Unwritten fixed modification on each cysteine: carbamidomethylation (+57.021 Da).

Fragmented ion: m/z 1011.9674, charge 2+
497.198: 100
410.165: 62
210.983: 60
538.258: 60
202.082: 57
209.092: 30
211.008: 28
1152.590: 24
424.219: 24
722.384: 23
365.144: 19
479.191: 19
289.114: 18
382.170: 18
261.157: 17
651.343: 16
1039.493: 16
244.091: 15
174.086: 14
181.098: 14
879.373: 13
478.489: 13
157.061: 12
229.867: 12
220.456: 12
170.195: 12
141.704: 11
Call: [Gln->pyro-Glu]-QPSNSSTGELDTTALNYNK (0.99)
PTMs: cyclisation to pyroglutamate on the N-terminus | Chemical formula: C84H131N23O35 | Monoisotopic mass: 2021.9178 Da | Precursor mass error: +1.2 ppm | Bond coverage: 10 of 18 | Measured neutral mass: 2021.920 Da
What each peak is:
m/z 174.086: SN-CO internal
m/z 181.098: a2
m/z 202.082: SN internal
m/z 209.092: b2
m/z 261.157: y2
m/z 289.114: SNS internal
m/z 382.170: a4
m/z 410.165: b4
m/z 424.219: y3
m/z 479.191: b5-H2O
m/z 497.198: b5
m/z 538.258: y4
m/z 651.343: y5
m/z 722.384: y6
m/z 1039.493: y9
m/z 1152.590: y10

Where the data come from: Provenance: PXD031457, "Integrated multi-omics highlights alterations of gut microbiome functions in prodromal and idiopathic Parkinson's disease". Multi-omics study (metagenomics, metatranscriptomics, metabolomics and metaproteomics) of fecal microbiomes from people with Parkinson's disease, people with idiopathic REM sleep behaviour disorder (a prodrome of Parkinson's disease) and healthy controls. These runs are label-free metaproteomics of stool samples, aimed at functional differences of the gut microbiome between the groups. Fecal proteins reduced (DTT), alkylated (iodoacetamide), SP3 bead clean-up, trypsin digestion, two peptide elution fractions; nanoLC on Acclaim PepMap C18 coupled via TriVersa NanoMate to Q Exactive HF, full MS 350-1550 m/z at 120,000 resolution, label-free. Sample details: organism: human gut metagenome; material: feces; clinical group: idiopathic REM sleep behaviour disorder. The protease here was trypsin. MS used: Q Exactive HF.